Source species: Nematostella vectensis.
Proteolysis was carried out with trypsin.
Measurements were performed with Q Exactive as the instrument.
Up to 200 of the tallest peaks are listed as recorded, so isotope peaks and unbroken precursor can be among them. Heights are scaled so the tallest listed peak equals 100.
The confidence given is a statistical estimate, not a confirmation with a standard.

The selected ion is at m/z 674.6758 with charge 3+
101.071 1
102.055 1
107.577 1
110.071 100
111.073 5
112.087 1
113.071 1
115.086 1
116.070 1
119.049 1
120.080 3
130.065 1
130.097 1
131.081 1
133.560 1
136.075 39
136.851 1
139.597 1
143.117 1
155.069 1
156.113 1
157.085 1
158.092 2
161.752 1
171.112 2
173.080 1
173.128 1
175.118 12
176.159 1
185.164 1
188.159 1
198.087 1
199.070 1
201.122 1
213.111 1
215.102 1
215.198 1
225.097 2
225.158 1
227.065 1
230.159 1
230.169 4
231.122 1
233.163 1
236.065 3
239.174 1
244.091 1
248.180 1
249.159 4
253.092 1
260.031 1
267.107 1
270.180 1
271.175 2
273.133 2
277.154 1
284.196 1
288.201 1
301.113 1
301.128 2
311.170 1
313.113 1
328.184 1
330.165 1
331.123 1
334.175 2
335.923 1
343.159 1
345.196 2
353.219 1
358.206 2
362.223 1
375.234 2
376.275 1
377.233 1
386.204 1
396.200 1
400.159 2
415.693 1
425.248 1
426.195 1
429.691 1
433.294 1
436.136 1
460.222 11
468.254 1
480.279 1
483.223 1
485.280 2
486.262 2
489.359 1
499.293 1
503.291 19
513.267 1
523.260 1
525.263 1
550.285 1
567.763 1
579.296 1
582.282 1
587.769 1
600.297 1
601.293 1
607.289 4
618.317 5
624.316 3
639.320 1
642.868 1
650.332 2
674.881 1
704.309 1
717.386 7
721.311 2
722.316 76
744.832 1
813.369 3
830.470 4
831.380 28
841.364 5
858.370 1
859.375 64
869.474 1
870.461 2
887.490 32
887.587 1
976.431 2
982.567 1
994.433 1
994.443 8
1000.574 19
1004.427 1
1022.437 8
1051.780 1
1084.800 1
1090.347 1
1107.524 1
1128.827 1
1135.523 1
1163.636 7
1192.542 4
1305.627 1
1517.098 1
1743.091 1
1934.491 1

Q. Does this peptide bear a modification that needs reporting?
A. Affirmative: a TMT 6/10/11-plex tag on the N-terminus.

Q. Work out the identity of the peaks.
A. 175.118: y1; 288.201: y2; 375.234: y3; 503.291: y4; 618.317: y5; 717.386: y6; 830.470: y7; 887.490: y8; 1000.574: y9; 1163.636: y10; 345.196: b1; 460.222: b2; 607.289: b3; 722.316: b4; 859.375: b5; 1022.437: b6; 1135.523: b7; 1192.542: b8; 1305.627: b9; 158.092: y1-NH3; 271.175: y2-NH3; 358.206: y3-NH3; 485.280: y4-H2O; 486.262: y4-NH3; 601.293: y5-NH3; 869.474: y8-H2O; 870.461: y8-NH3; 982.567: y9-H2O; 704.309: b4-H2O; 841.364: b5-H2O; 1004.427: b6-H2O; 587.769: b8-H2O^2+; 579.296: a3; 831.380: a5; 994.443: a6; 1107.524: a7; 143.117: internal IG-CO; 171.112: internal IG; 173.128: internal SL-CO; 201.122: internal SL; 215.102: internal VD; 225.097: internal DH-CO; 244.091: internal DQ; 249.159: internal YI-CO; 253.092: internal DH; 270.180: internal GLV; 273.133: internal HY-CO; 277.154: internal YI; 284.196: internal IGL; 301.128: internal HY; 313.113: internal DQS-H2O; 328.184: internal LVD; 331.123: internal DQS; 334.175: internal YIG; 343.159: internal VDQ; 400.159: internal FDH; 101.071: Imm-Q; 110.071: Imm-H; 112.087: Imm-R-NH3; 120.080: Imm-F; 136.075: Imm-Y; 230.169: tag ion; 111.073: Imm-H iso1

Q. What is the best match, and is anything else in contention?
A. (+229.16)-DDFDHYIGLVDQSLR
ID confidence: confident

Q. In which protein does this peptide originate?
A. DUF4795 domain-containing protein (NEMVEDRAFT_v1g211802, A7SG74), residues 648 to 662.

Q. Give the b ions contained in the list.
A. b1, b2, b3, b4, b5, b6, b7, b8 and b9.

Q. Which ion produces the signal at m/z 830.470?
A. The ion observed at m/z 830.470 is y7. It represents the last 7 residues (LVDQSLR), charge 1+.